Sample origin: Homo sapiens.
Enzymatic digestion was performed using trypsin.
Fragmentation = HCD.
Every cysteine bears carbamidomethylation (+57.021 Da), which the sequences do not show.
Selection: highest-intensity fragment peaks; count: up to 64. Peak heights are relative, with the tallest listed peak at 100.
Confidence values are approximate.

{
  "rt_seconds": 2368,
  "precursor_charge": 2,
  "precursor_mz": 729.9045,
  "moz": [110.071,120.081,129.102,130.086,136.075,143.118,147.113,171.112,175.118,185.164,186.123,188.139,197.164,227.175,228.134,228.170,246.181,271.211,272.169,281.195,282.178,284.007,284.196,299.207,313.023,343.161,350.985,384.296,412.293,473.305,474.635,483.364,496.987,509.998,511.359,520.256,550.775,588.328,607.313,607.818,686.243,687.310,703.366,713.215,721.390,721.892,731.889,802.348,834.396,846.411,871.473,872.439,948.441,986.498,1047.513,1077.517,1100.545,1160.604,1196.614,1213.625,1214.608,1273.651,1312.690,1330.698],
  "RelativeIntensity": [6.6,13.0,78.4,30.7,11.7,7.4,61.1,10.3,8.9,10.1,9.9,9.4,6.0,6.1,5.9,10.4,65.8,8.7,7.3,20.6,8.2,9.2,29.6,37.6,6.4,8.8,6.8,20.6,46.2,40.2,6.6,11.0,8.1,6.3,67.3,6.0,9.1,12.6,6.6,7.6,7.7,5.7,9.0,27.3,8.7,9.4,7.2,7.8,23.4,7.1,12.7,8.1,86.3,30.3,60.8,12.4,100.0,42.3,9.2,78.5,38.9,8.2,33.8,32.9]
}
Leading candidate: KGILVNMDDNIVK (very strong)
Mods: none | Elemental formula: C63H111N17O20S | Mass error: +2.2 ppm | Cleavages seen: 12 of 12 | Precursor neutral mass: 1457.794 Da
Ion assignments:
1100.545	b10
948.441	y8
1213.625	b11
129.102	y1-H2O
511.359	b5
246.181	y2
147.113	y1
1047.513	y9
412.293	b4
1160.604	y10
473.305	y4
299.207	b3
1312.690	b12
1330.698	y12
130.086	y1-NH3
986.498	b9
284.196	internal GIL
834.396	y7
384.296	a4
281.195	b3-H2O
871.473	b8
588.328	y5
483.364	a5
228.170	y2-H2O
171.112	internal GI
186.123	b2
721.892	precursor-NH3++ isotope
1196.614	b11-NH3
550.775	b10++
703.366	y6
343.161	internal DNI
721.390	precursor-NH3++
271.211	a3
282.178	b3-NH3
607.818	b11++ isotope
143.118	internal GI-CO
607.313	b11++
227.175	internal IL
228.134	internal NI